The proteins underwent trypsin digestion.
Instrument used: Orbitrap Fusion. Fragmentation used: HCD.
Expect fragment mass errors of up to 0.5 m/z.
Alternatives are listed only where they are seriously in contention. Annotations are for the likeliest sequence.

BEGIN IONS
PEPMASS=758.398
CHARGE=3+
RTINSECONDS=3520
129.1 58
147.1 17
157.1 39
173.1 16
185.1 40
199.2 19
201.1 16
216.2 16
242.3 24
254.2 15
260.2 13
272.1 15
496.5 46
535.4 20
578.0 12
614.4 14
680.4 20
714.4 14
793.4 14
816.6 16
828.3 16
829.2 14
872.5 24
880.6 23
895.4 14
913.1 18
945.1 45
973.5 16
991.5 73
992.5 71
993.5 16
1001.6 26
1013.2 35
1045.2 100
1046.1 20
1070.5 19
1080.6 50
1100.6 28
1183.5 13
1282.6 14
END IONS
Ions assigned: y1 +K = 147.1 | y2 +L = 260.2 | y5 +IQL = 614.4 | y8 +EDD = 973.5 | y13++ = 816.6 | y14++ +Q = 880.6 | y15++ +E = 945.1 | y16++ +L = 1001.6 | y17++ +S = 1045.2 | y18++ +A = 1080.6 | b2 +IA = 185.1 | b3 +S = 272.1 | y1-H2O = 129.1 | b3-H2O = 254.2 | b10-H2O++ = 578.0 | b11-H2O = 1282.6 | a2 = 157.1 | y2-H2O or y4-H2O++ = 242.3
Top candidate: IASLEQRVQM(+15.99)QEDDIQLLK
Conf.: 99%
PTMs: oxidation on M10 | Molecular formula: C96H165N27O34S | Monoisotopic mass: 2272.1733 Da | Bond coverage: 10 of 18 | Neutral mass: 2272.172 Da | Order not shown by the fragments: R7-Q11, E12-D14, I15-L17